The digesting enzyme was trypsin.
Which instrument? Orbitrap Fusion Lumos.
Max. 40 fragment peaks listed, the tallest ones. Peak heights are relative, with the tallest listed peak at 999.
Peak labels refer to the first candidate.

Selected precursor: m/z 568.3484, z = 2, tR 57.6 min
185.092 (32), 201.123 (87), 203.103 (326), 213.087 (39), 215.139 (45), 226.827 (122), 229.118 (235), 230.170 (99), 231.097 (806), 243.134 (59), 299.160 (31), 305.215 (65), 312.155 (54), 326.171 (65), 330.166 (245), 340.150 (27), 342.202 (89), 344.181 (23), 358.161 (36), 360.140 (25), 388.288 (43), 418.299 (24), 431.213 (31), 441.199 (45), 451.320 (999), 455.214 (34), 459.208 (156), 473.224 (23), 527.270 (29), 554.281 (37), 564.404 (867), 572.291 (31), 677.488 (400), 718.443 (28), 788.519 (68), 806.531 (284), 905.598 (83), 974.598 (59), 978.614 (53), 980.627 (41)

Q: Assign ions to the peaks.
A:
- 201.12: int EV-CO
- 203.10: a_2+
- 213.09: b_2-H2O+
- 215.14: int EL-CO
- 229.12: int EV
- 231.10: b_2+
- 243.13: int EL
- 305.22: tag ion
- 312.16: b_3-H2O+
- 330.17: b_3+
- 340.15: int EVE-H2O
- 342.20: int VEL
- 358.16: int EVE
- 431.21: a_4+
- 441.20: b_4-H2O+
- 451.32: y_1+
- 459.21: b_4+
- 554.28: b_5-H2O+
- 564.40: y_2+
- 572.29: b_5+
- 677.49: y_3+
- 788.52: y_4-H2O+
- 806.53: y_4+
- 905.60: y_5+

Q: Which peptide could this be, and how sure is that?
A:
  TEVELLK(tmtpro) (confidence 99%)

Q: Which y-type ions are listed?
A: y1, y2, y3, y4 and y5.

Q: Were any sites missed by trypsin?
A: Zero.